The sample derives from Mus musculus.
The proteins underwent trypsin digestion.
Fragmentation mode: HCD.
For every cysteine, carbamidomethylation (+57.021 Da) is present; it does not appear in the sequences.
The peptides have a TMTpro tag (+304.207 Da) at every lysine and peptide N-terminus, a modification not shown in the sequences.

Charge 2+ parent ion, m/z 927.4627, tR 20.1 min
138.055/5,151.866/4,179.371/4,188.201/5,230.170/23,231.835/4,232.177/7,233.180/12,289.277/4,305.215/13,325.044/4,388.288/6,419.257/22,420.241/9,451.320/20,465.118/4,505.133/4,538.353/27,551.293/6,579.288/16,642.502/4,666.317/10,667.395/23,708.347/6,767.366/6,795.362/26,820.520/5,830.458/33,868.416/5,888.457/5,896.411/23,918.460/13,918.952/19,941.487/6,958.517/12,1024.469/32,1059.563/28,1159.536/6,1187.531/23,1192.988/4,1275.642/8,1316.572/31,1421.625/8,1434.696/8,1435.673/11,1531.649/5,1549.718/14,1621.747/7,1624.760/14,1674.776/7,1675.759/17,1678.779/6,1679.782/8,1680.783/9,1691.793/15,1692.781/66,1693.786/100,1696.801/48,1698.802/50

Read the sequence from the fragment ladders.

The 2+ precursor ion, m/z 927.4627, has neutral mass 1852.911 Da.

Beginning at water plus a proton (19.018), read the y ions from the C-terminus:
y1 451.320: +432.302 = K(+304.21)
y2 538.353: +87.033 = S
y3 667.395: +129.042 = E
y4 830.458: +163.063 = Y
y5 958.517: +128.059 = Q
y6 1059.563: +101.046 = T
y8 1275.642: +216.079 = a gap that may be D + T, or E + S (this step gives no order)
y9 1435.673: +160.031 = C(+57.02)
Intact peptide (MH+) less the final y ion: 418.25 = N with the terminal +304.21

Series: b; read from: N-terminus; start: a proton (1.007):
b1 419.257: +418.250 = N with the terminal +304.21
b2 579.288: +160.031 = C(+57.02)
b3 666.317: +87.029 = S
b4 795.362: +129.045 = E
b5 896.411: +101.049 = T
b6 1024.469: +128.058 = Q
b7 1187.531: +163.062 = Y
b8 1316.572: +129.041 = E
From the final b ion to the whole peptide (MH+ minus water): 519.34 = a gap that may be K(+304.21) + S (this step gives no order)

This spectrum was matched to NCSETQYESK, which has a computed mass of 1852.912 Da.

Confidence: 99%
Fragment annotation: 305.215 = whole tag | 419.257 = b1 | 451.320 = y1 | 538.353 = y2 | 551.293 = a2 | 579.288 = b2 | 666.317 = b3 | 667.395 = y3 | 767.366 = a4 | 795.362 = b4 | 830.458 = y4 | 868.416 = a5 | 896.411 = b5 | 918.460 = p-H2O++ | 918.952 = p-NH3++ | 941.487 = y5-NH3 | 958.517 = y5 | 1024.469 = b6 | 1059.563 = y6 | 1159.536 = a7 | 1187.531 = b7 | 1275.642 = y8 | 1316.572 = b8 | 1435.673 = y9